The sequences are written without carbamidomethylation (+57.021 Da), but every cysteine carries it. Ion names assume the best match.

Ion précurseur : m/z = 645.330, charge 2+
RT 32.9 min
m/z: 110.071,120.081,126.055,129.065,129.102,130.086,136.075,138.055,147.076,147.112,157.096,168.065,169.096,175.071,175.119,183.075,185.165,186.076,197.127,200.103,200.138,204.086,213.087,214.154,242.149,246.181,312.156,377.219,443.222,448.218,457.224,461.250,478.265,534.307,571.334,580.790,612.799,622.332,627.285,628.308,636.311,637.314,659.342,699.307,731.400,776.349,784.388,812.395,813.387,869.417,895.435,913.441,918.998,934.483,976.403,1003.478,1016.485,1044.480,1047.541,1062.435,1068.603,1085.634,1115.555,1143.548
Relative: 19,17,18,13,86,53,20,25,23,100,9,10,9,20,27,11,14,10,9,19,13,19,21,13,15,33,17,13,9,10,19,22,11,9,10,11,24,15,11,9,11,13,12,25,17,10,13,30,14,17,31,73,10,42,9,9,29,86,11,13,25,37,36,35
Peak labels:
147.112 y1 +K
246.181 y2 +V
377.219 y3 +M
478.265 y4 +T
699.307 b5
812.395 b6 +I
913.441 b7 +T
457.224 b7^2
1044.480 b8 +M
1143.548 b9 +V
129.102 y1-H2O
130.086 y1-NH3
895.435 b7-H2O
448.218 b7-H2O^2
1016.485 a8
1115.555 a9
136.075 Imm-Y
Proposed sequence: SREYYITMVK (confidence 99%)
PTMs: none | Calculated monoisotopic mass: 1288.6486 Da | Intensity explained: 48% | Bond coverage: 5 of 9 | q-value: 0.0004 | Precursor neutral mass: 1288.645 Da | Residues whose order the peaks leave open: S1-Y5

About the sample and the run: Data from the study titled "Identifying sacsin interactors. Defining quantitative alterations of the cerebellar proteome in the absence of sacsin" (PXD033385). Species listed for the study: Homo sapiens and Mus musculus. Sample conditions: strain: C57BL/6; material: cerebellum; genotype: wild type; extract: whole tissue lysate (8 M urea); method: Orbitrap Exploris 480. Digest: trypsin. The method of fragmentation was HCD.